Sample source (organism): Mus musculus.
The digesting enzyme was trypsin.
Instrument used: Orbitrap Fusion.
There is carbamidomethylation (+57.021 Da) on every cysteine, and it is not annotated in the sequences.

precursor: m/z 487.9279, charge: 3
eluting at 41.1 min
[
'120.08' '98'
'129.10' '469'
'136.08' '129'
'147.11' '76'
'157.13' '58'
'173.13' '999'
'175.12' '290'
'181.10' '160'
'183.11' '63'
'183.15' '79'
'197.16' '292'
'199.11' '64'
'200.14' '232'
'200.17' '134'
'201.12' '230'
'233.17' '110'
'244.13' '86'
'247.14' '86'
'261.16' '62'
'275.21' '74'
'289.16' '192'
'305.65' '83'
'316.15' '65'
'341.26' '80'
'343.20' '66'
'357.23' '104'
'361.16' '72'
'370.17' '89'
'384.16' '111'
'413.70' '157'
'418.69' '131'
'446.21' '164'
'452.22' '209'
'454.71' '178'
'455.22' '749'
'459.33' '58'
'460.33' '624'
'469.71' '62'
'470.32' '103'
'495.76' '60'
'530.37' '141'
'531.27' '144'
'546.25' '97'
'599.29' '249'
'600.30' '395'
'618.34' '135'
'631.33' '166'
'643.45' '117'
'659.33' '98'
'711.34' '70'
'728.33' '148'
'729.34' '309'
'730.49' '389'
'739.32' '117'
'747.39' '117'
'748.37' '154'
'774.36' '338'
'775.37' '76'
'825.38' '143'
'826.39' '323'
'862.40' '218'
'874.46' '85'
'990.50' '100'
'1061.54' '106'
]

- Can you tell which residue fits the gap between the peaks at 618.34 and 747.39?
  The gap amounts to 129.05; the matching residue is glutamate (E) at residue mass 129.04.

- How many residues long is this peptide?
  Peptide length = 12 residues.

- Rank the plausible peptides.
  SISLAKDEEWKR [firm, 99%]

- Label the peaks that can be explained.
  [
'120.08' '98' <?>
'129.10' '469' <?>
'136.08' '129' <?>
'147.11' '76' <?>
'157.13' '58' <?>
'173.13' '999' <a2+>
'175.12' '290' <y1+>
'181.10' '160' <?>
'183.11' '63' <b2-H2O+>
'183.15' '79' <?>
'197.16' '292' <?>
'199.11' '64' <?>
'200.14' '232' <?>
'200.17' '134' <?>
'201.12' '230' <b2+>
'233.17' '110' <?>
'244.13' '86' <?>
'247.14' '86' <?>
'261.16' '62' <?>
'275.21' '74' <?>
'289.16' '192' <?>
'305.65' '83' <?>
'316.15' '65' <?>
'341.26' '80' <?>
'343.20' '66' <?>
'357.23' '104' <?>
'361.16' '72' <?>
'370.17' '89' <?>
'384.16' '111' <?>
'413.70' '157' <?>
'418.69' '131' <?>
'446.21' '164' <?>
'452.22' '209' <?>
'454.71' '178' <?>
'455.22' '749' <?>
'459.33' '58' <?>
'460.33' '624' <?>
'469.71' '62' <?>
'470.32' '103' <?>
'495.76' '60' <y7++>
'530.37' '141' <?>
'531.27' '144' <y8++>
'546.25' '97' <?>
'599.29' '249' <?>
'600.30' '395' <?>
'618.34' '135' <y4+>
'631.33' '166' <y10++>
'643.45' '117' <?>
'659.33' '98' <?>
'711.34' '70' <?>
'728.33' '148' <?>
'729.34' '309' <?>
'730.49' '389' <?>
'739.32' '117' <?>
'747.39' '117' <y5+>
'748.37' '154' <?>
'774.36' '338' <?>
'775.37' '76' <?>
'825.38' '143' <?>
'826.39' '323' <?>
'862.40' '218' <y6+>
'874.46' '85' <?>
'990.50' '100' <y7+>
'1061.54' '106' <y8+>
]
Likely co-fragmented peptide: SGVSLAALKK (2+), giving y1+ 147.11, b3+ 244.13, y2+ 275.21, y4+ 459.33, y5+ 530.37, y6+ 643.45, y7+ 730.49